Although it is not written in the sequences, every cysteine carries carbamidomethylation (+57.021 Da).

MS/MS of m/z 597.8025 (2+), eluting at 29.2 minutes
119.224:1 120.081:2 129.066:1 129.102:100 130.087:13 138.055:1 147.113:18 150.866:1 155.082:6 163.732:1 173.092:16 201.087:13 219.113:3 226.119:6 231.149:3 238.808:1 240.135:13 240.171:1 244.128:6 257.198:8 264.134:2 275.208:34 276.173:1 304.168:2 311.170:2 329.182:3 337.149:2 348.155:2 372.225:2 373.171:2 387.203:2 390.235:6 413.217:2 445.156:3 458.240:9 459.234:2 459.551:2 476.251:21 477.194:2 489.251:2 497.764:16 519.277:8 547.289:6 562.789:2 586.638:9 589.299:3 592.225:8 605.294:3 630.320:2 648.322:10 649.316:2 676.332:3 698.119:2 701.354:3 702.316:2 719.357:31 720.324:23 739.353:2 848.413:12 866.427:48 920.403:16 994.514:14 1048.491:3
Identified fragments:
- 120.081: imm F
- 129.102: y1-H2O
- 130.087: y1-NH3
- 147.113: y1
- 173.092: a2
- 201.087: b2
- 219.113: internal FA
- 244.128: internal DK
- 257.198: y2-H2O
- 275.208: y2
- 276.173: internal KF
- 311.170: b3-H2O
- 329.182: b3
- 348.155: internal FAE
- 372.225: y3-H2O
- 373.171: internal EDK
- 390.235: y3
- 445.156: internal AEED
- 458.240: b4-H2O
- 476.251: b4
- 489.251: y8-NH3²⁺
- 497.764: y8²⁺
- 519.277: y4
- 547.289: b5
- 648.322: y5
- 676.332: b6
- 701.354: y6-H2O
- 719.357: y6
- 848.413: y7-H2O
- 866.427: y7
- 920.403: b8
- 994.514: y8
- 1048.491: b9
Leading candidate: AEKFAEEDKK - 99%
Calculated mass: 1193.5928 Da | Precursor error: -2.0 ppm | Bond coverage: 8 of 9 | Protein match: Endoplasmic reticulum chaperone BiP (HSPA5, P11021) | Location: 545-554 | Species: Homo sapiens | Measured neutral mass: 1193.590 Da | Residues the ladder does not order: A1-E2

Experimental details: The sample derives from Homo sapiens. Dissociation method: HCD.